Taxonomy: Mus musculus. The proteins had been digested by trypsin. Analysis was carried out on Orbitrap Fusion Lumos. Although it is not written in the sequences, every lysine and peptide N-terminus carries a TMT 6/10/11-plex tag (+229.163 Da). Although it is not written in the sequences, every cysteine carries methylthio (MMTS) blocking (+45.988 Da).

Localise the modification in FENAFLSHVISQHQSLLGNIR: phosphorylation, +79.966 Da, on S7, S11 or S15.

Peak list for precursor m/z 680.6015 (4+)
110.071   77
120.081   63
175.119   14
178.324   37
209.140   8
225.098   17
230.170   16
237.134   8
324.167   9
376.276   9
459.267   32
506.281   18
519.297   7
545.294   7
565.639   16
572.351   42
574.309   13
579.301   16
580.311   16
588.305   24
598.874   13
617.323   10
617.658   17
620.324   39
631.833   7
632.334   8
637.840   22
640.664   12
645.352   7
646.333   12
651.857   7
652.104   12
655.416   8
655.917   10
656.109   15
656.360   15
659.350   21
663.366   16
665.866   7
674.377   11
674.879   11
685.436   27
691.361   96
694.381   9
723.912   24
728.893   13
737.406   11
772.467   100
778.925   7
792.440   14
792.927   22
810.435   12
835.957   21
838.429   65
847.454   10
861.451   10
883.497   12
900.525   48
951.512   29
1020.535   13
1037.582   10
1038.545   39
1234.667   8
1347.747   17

The site is S11: FENAFLSHVIS[Phospho]QHQSLLGNIR. ion(s): b8(2+) at 588.305, b9(2+) at 637.840 and b7 at 1038.545 | fits: S11 | does not fit: S7. Judged by y7 at 772.467, y8 at 900.525 and y9 at 1037.582, the fit is to S11 and not to S15.

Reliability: 99%
Fragment matches:
y7 772.467
b4 691.361
immonium H 110.071
b5 838.429
immonium F 120.081
y8 900.525
y5 572.351
b3 620.324
b7 1038.545
y4 459.267
b6 951.512
y6 685.436
y13-H3PO4(2+) 723.912
b8(2+) 588.305
b9(2+) 637.840
b12-H3PO4(2+) 792.927
y15-H3PO4(2+) 835.957
b2 506.281
int(SH) 225.098
y12-H3PO4 1347.747
a4 663.366
b8-H2O(2+) 579.301
tag ion 230.170
prec-H3PO4(4+) 13C 656.360
prec-H3PO4(4+) 656.109
y1 175.119
y14-H3PO4(2+) 792.440
b7-H2O 1020.535
b11-H3PO4(2+) 728.893
a5 810.435
y8-NH3 883.497
y12-H3PO4(2+) 13C 674.879
y12-H3PO4(2+) 674.377
b13-H3PO4(2+) 861.451
y9 1037.582
int(SHV) 324.167
b10(2+) 694.381
y11-H3PO4 1234.667
int(HV-CO) 209.140
int(HV) 237.134
y9(2+) 519.297